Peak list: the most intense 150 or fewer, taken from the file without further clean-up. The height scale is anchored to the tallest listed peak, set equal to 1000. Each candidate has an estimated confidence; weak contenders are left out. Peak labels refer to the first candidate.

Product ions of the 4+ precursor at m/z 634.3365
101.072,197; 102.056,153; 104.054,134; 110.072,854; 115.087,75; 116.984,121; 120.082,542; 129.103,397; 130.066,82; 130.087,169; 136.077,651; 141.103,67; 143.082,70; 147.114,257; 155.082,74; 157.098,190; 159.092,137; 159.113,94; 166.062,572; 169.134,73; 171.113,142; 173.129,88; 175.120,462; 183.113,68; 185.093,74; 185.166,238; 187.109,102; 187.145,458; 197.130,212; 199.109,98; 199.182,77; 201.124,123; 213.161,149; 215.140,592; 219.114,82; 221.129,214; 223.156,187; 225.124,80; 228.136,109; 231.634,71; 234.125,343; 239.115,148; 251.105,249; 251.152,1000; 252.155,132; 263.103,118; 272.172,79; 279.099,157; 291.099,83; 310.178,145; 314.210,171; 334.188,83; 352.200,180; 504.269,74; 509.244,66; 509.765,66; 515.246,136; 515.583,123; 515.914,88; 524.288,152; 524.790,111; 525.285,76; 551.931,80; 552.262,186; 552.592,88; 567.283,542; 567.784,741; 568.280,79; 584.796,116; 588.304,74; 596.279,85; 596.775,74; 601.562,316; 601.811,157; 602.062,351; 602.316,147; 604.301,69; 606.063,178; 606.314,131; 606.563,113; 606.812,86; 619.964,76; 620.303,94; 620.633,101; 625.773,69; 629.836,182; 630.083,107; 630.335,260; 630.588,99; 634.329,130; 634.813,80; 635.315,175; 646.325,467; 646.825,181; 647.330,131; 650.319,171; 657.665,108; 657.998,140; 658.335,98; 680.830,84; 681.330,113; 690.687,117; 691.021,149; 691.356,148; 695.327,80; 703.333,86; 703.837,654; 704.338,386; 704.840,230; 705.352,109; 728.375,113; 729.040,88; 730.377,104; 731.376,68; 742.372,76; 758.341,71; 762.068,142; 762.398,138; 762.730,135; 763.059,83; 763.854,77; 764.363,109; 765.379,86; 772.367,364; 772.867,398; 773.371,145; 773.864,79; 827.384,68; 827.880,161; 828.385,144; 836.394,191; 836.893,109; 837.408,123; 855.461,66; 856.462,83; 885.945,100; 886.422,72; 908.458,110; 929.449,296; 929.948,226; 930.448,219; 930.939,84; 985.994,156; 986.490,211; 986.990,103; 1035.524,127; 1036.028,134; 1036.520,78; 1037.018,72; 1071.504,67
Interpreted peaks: 175.120 = y1 +R; 231.634 = y3²⁺ +MR; 524.288 = y8²⁺; 646.325 = y10²⁺ +ED; 703.837 = y11²⁺ +N[+0.9840]; 772.367 = y12²⁺ +H; 515.246 = y12³⁺; 836.394 = y13²⁺ +Q; 885.945 = y14²⁺ +V; 929.449 = y15²⁺ +S; 619.964 = y15³⁺; 985.994 = y16²⁺ +I; 657.665 = y16³⁺; 1035.524 = y17²⁺ +V; 690.687 = y17³⁺; 728.375 = y18³⁺ +I; 762.068 = y19³⁺ +T; 606.063 = y20⁴⁺ +H; 251.152 = b2 +IH; 352.200 = b3 +T; 703.333 = y5-NH3; 695.327 = y11-NH3²⁺; 763.854 = y12-NH3²⁺; 827.384 = y13-H2O²⁺; 827.880 = y13-NH3²⁺; 334.188 = b3-H2O; 223.156 = a2; 629.836 = precursor-H2O⁴⁺; 630.083 = precursor-NH3⁴⁺; 314.210 = internal TIV; 101.072 = imm(Q); 102.056 = imm(E); 104.054 = imm(M); 110.072 = imm(H); 252.155 = b2 isotope; 515.583 = y12³⁺ isotope; 515.914 = y12³⁺ 2nd isotope; 524.790 = y8²⁺ isotope; 606.314 = y20⁴⁺ isotope; 606.563 = y20⁴⁺ 2nd isotope; 606.812 = y20⁴⁺ 3rd isotope; 620.303 = y15³⁺ isotope; 620.633 = y15³⁺ 2nd isotope; 630.335 = precursor-NH3⁴⁺ isotope; 630.588 = precursor-NH3⁴⁺ 2nd isotope; 646.825 = y10²⁺ isotope; 647.330 = y10²⁺ 2nd isotope; 657.998 = y16³⁺ isotope; 658.335 = y16³⁺ 2nd isotope; 691.021 = y17³⁺ isotope; 691.356 = y17³⁺ 2nd isotope; 704.338 = y11²⁺ isotope; 704.840 = y11²⁺ 2nd isotope; 762.398 = y19³⁺ isotope; 762.730 = y19³⁺ 2nd isotope; 763.059 = y19³⁺ 3rd isotope; 764.363 = y12-NH3²⁺ isotope; 772.867 = y12²⁺ isotope; 773.371 = y12²⁺ 2nd isotope; 828.385 = y13-NH3²⁺ isotope; 836.893 = y13²⁺ isotope; 929.948 = y15²⁺ isotope; 930.448 = y15²⁺ 2nd isotope; 986.490 = y16²⁺ isotope; 986.990 = y16²⁺ 2nd isotope; 1036.028 = y17²⁺ isotope
Best match: IHTIVISVQHN[+0.9840]EDITLEEMRR
Confidence: high, 99%
Lower-ranked matches: n/a
Modifications: deamidation on N11; Formula: C108H180N32O36S; Monoisotopic mass: 2533.2959 Da; Error: +8.3 ppm; Cleavages seen: 14 of 20; Source protein: S-adenosylmethionine synthase isoform type-1 (MAT1A, Q00266); Protein positions: 200-220

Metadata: The biological material was derived from Homo sapiens. The sample: method: Q Exactive, LC-MS/MS. Digestion was done with trypsin. The spectra were recorded with HCD fragmentation.